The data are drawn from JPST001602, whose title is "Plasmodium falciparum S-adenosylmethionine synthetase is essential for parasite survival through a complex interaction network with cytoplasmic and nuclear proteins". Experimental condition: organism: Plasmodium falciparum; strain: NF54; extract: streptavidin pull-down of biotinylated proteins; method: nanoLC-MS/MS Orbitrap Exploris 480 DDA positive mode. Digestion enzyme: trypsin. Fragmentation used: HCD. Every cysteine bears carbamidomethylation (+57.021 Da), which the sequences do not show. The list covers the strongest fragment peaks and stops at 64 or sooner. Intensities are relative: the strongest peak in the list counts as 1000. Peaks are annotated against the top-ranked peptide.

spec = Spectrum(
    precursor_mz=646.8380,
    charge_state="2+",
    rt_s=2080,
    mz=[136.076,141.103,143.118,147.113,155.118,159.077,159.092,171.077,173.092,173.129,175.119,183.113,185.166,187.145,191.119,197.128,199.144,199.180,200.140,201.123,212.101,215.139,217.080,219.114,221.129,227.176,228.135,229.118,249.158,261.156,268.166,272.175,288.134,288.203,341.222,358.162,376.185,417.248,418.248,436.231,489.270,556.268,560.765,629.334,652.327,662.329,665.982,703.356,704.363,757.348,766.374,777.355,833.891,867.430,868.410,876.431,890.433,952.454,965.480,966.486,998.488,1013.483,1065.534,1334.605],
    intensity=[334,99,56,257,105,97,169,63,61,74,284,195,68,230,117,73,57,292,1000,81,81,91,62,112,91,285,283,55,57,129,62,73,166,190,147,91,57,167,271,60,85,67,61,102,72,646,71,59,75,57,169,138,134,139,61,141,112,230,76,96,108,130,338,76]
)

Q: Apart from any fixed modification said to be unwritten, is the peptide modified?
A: No, none to report.

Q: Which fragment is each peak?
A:
* 136.076 = Imm-Y
* 147.113 = y1
* 159.092 = Imm-W
* 200.140 = a2
* 228.135 = b2
* 261.156 = y2
* 341.222 = b3
* 376.185 = y3
* 489.270 = y4
* 652.327 = y5
* 766.374 = y6
* 952.454 = y7
* 1065.534 = y8

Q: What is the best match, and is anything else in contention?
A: NILWNYLDNK
Est. probability: 99%

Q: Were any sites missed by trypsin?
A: No site was missed.

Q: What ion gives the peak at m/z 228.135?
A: At m/z 228.135: b2, corresponding to the first 2 residues (NI), charge 1+.

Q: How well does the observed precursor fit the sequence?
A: Against the calculated m/z of 646.8353, the error is +4.1 ppm.